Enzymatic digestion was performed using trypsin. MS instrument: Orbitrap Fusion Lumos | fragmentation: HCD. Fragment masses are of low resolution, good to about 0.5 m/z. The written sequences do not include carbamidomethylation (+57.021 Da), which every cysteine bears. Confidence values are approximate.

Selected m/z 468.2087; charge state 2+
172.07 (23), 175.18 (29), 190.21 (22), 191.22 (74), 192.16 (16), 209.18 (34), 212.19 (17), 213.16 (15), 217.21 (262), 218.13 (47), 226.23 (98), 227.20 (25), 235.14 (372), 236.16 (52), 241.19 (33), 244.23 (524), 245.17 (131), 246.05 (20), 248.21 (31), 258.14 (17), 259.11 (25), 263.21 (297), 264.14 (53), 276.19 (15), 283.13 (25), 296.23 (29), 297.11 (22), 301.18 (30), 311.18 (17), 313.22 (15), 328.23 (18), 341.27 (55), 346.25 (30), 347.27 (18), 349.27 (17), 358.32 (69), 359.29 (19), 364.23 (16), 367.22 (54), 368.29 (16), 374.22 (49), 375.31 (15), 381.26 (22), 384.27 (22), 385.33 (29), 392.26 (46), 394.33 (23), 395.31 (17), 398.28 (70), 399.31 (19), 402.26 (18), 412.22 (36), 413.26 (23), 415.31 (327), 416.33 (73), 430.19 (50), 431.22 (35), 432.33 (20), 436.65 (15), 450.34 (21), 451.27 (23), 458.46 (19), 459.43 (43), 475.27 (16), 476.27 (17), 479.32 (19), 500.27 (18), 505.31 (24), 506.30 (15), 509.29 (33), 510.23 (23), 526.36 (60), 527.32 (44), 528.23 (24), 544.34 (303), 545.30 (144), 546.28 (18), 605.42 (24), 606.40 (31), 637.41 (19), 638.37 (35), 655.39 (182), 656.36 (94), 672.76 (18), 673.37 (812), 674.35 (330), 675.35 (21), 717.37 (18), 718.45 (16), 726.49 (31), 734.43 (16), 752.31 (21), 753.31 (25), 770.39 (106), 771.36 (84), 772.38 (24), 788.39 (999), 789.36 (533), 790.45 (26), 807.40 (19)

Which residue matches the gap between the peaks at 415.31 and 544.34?
The separation is 129.03, consistent with glutamate (E) at residue mass 129.04.

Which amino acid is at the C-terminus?
K, that is, lysine.

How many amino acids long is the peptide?
Residues: 8.

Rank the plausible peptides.
FDEEGNPK
Chance of being right: 99%

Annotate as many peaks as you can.
226.23: y2-H2O
235.14: a2
244.23: y2
263.21: b2
341.27: y3-NH3
358.32: y3
359.29: y3 13C
374.22: b3-H2O
375.31: b3-H2O 13C
392.26: b3
398.28: y4-NH3
399.31: y4-NH3 13C
415.31: y4
416.33: y4 13C
526.36: y5-H2O
544.34: y5
545.30: y5 13C
655.39: y6-H2O
673.37: y6
674.35: y6 13C
770.39: y7-H2O
788.39: y7

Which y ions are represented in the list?
y2, y3, y4, y5, y6 and y7.